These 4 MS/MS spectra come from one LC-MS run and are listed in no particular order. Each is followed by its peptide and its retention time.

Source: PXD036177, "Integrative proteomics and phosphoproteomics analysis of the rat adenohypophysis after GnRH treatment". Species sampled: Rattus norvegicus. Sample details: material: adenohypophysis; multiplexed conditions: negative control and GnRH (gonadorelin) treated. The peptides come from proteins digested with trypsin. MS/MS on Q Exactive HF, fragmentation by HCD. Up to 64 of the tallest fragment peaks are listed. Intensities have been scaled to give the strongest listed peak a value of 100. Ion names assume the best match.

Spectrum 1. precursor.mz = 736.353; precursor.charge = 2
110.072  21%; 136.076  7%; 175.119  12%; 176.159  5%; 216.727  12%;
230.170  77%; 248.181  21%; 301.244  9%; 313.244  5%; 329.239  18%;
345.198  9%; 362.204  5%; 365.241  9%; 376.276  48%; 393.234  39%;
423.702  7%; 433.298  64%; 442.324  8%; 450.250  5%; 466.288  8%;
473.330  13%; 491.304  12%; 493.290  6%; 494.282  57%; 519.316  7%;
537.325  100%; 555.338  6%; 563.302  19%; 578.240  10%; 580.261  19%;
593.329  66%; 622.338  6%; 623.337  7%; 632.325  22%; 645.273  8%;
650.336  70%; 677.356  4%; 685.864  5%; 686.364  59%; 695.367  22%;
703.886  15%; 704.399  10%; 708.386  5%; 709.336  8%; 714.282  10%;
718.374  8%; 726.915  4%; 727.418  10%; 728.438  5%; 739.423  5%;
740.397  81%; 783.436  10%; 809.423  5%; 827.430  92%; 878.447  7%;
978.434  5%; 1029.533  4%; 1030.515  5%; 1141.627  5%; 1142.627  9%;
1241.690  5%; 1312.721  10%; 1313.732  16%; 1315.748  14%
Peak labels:
376.28  y1+ +K(tmt)
433.30  y2+ +G
593.33  y3+ +C(cam)
740.40  y4+ +F
827.43  y5+ +S
393.23  b1+ +(tmt)-Y
494.28  b2+ +T
645.27  b3+ +C(triox)
809.42  y5-H2O+
365.24  a1+
466.29  a2+
136.08  imm. Y
230.17  whole tag
Putative peptide: (tmt)-YTC(triox)SFC(cam)GK(tmt)
Chance of being right: 0.90
Recorded at 35.6 min

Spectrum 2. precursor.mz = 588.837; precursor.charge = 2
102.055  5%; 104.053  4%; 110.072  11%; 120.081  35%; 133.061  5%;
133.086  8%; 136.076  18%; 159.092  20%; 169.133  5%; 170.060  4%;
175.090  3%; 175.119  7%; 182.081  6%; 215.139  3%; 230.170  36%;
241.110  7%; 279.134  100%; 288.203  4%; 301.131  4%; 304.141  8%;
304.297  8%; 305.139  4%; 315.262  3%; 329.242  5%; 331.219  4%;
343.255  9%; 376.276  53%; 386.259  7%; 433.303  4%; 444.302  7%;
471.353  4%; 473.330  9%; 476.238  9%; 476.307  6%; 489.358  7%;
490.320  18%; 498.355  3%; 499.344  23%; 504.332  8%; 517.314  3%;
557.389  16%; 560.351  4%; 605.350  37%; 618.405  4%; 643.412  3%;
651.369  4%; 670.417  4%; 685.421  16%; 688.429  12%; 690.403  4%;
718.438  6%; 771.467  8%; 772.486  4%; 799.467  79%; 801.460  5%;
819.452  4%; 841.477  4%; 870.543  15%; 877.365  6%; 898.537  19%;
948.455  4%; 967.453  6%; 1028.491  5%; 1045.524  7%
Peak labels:
182.08  y1+ +Y
279.13  y2+ +P
329.24  b1+ +(tmt)-V
386.26  b2+ +G
499.34  b3+ +L
685.42  b4+ +W
799.47  b5+ +N
898.54  b6+ +V
471.35  a3+
771.47  a5+
870.54  a6+
136.08  imm. Y
159.09  imm. W
230.17  whole tag
Putative peptide: (tmt)-VGLWNVPY
Chance of being right: 0.95
Could also be: (tmt)-VGIWNVPY, probability 0.05
Recorded at 51.9 min

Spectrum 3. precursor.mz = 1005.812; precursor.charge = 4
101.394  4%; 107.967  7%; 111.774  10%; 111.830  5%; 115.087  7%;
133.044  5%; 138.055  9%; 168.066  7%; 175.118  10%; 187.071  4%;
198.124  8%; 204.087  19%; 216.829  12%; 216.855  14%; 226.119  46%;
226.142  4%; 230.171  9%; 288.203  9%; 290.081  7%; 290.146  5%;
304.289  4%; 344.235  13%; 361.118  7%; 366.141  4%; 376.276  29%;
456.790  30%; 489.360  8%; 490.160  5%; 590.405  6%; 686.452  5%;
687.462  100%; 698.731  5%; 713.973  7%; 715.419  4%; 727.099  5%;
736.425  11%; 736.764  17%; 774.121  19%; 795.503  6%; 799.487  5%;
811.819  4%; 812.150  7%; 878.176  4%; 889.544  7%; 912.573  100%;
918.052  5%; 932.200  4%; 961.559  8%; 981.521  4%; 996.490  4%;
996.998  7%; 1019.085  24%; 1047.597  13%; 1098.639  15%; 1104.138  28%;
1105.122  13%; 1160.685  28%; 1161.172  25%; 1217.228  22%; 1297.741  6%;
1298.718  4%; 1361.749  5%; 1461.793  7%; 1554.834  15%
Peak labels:
376.28  y1+ +K(tmt)
489.36  y2+ +I
590.41  y3+ +T
687.46  y4+ +P
344.24  y4++
912.57  y6+ +PQ
456.79  y6++
1098.64  y8+ +GE
1298.72  y10+ +AE
713.97  b7++
795.50  b8++ +Y
889.54  b10++ +ST
918.05  b11++ +G
1019.09  b13++ +SN(deam)
1047.60  b14++ +G
698.73  b14+++
1104.14  b15++ +I
736.43  b15+++
1160.69  b16++ +L
774.12  b16+++
1217.23  b17++ +L
811.82  b17+++
1361.75  b19++ +C(cam)E
1461.79  b21++ +AE
1554.83  b23++ +GE
187.07  internal-EG
198.12  internal-PQ-CO
226.12  internal-PQ
290.08  internal-C(cam)E
361.12  internal-C(cam)EA
490.16  internal-C(cam)EAE
133.04  imm. C(cam)
230.17  whole tag
736.76  b15+++ 13C
812.15  b17+++ 13C
Putative peptide: (tmt)-K(tmt)K(tmt)PQSAVYSTGSN(deam)GILLC(cam)EAEGEPQPTIK(tmt)
Chance of being right: 0.98
Recorded at 41.8 min

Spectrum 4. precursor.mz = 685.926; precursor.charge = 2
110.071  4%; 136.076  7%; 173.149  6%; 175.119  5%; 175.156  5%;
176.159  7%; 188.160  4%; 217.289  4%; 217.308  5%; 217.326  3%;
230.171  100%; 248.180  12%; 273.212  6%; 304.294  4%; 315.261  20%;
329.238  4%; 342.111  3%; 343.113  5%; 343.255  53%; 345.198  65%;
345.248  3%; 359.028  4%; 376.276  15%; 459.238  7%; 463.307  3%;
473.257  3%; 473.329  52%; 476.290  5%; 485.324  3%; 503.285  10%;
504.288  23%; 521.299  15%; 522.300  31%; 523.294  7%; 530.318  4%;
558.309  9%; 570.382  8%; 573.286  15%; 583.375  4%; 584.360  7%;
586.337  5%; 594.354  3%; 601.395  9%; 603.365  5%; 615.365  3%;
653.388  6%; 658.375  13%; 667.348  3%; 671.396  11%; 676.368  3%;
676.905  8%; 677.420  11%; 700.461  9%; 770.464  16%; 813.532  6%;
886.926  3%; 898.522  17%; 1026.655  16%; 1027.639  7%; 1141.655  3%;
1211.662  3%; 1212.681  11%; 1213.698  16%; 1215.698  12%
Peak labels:
376.28  y1+ +K(tmt)
473.33  y2+ +P
601.40  y3+ +Q
700.46  y4+ +V
813.53  y5+ +L
1026.66  y7+ +NV
345.20  b1+ +(tmt)-N(deam)
459.24  b2+ +N
558.31  b3+ +V
671.40  b4+ +L
770.46  b5+ +V
898.52  b6+ +Q
583.38  y3-H2O+
584.36  y3-NH3+
653.39  b4-H2O+
530.32  a3+
677.42  p-NH3++
230.17  whole tag
Putative peptide: (tmt)-N(deam)NVLVQPK(tmt)
Chance of being right: 0.99
Recorded at 30.3 min